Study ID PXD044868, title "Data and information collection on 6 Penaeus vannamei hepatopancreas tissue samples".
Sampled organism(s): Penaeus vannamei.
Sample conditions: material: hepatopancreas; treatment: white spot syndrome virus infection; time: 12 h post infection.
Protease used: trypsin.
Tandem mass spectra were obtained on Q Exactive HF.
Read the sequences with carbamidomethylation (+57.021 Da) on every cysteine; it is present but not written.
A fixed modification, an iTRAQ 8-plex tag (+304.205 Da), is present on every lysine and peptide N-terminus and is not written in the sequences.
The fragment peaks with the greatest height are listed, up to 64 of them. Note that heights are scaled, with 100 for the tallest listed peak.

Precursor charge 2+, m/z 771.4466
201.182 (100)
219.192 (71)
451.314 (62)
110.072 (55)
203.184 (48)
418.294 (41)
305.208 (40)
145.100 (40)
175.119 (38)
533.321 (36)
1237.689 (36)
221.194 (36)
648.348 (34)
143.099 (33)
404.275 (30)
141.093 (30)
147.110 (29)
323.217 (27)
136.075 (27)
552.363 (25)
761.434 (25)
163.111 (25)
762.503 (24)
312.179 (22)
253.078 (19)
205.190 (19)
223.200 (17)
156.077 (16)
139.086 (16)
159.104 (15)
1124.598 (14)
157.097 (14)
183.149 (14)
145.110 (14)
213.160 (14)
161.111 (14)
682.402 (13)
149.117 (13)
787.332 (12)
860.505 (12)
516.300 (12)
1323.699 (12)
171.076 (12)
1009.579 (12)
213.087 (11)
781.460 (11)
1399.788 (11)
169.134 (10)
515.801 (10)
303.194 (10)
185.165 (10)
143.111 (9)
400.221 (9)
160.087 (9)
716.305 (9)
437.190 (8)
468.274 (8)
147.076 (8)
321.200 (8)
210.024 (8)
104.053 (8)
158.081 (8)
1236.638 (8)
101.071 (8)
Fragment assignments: y1 = 451.314; y4 = 682.402; y5 = 781.460; y7 = 1009.579; y8 = 1124.598; b1 = 418.294; b2 = 533.321; b3 = 648.348; b4 = 761.434; b5 = 860.505
Peptide candidates: {"IDDIVSGSK": "90%"}
Calculated monoisotopic mass: 1540.8922 Da
Explained intensity: 19%
Protein match: T-complex protein 1 subunit gamma (C7M84_004987, A0A3R7MH58)
Residues: 520-528
Observed mass: 1540.879 Da